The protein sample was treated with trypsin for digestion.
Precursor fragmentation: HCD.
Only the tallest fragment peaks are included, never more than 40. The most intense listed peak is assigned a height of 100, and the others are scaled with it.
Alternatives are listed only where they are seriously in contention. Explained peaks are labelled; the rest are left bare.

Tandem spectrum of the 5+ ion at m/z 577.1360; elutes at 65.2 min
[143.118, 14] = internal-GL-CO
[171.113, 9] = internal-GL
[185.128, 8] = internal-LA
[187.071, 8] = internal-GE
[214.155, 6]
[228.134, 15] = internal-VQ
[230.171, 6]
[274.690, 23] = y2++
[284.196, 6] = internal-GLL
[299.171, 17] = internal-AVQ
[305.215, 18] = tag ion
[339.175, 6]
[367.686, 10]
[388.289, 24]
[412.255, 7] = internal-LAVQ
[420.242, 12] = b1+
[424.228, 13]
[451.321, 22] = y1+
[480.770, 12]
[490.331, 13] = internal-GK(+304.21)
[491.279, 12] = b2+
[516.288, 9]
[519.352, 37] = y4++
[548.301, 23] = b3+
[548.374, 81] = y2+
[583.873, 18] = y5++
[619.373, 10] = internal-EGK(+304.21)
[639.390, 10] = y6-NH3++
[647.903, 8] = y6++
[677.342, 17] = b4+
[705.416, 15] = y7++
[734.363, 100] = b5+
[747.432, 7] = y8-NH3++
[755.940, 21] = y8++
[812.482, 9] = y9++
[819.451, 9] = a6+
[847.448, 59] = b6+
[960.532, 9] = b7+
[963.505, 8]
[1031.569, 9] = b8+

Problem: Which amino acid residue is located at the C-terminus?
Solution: K, lysine.

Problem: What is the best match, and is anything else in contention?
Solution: (+304.21)-DAGEGLLAVQITDQEGK(+304.21)PK(+304.21)
Reliability: 99%

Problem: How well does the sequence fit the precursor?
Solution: Taking 577.1348 as the calculated m/z, the error equals +2.0 ppm.

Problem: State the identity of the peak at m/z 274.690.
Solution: m/z 274.690: y2++, the last 2 residues (PK), charge 2+.

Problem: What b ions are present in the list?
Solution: b1, b2, b3, b4, b5, b6, b7 and b8.